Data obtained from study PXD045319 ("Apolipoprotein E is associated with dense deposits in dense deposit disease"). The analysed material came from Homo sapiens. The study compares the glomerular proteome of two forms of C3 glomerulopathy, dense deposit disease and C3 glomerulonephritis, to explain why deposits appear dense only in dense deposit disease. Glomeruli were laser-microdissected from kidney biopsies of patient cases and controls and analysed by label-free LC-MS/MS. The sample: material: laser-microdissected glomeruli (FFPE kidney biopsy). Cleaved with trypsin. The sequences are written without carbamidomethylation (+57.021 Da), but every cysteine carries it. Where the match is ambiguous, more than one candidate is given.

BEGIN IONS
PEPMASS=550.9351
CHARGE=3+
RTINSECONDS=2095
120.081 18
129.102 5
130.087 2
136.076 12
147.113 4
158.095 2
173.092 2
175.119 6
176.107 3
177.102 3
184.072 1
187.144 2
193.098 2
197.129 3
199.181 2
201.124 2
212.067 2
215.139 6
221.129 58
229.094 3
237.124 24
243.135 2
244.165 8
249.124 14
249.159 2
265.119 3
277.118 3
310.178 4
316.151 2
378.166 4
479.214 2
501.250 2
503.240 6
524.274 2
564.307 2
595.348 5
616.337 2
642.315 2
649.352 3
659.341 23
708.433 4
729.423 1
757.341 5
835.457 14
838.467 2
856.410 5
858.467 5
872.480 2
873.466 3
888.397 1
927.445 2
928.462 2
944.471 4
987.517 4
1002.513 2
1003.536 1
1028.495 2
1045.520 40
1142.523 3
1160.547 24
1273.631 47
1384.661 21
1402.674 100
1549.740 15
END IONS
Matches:
- TFQ[+0.9840]LDTAVDRPCAR: high, 99%
Molecular formula: C69H111N21O24S; Precursor error: +0.2 ppm; Intensity explained: 73%; From protein: Laminin subunit alpha-5 (LAMA5, O15230); Position in protein: 2918-2931; Species: Homo sapiens; Precursor neutral mass: 1649.783 Da; Residues the ladder does not order: A7-D9, P11-A13
Peaks accounted for:
120.081  imm(F)
158.095  y(1)-NH3+
173.092  TA internal
175.119  y(1)+
215.139  Q[+0.9840]L-CO internal
221.129  a(2)+
243.135  Q[+0.9840]L internal
249.124  b(2)+
277.118  FQ[+0.9840] internal
378.166  b(3)+
503.240  y(4)+
642.315  y(5)-NH3+
659.341  y(5)+
757.341  y(6)-NH3+
856.410  y(7)-NH3+
927.445  y(8)-NH3+
944.471  y(8)+
1028.495  y(9)-NH3+
1045.520  y(9)+
1160.547  y(10)+
1273.631  y(11)+
1384.661  y(12)-H2O+
1402.674  y(12)+
1549.740  y(13)+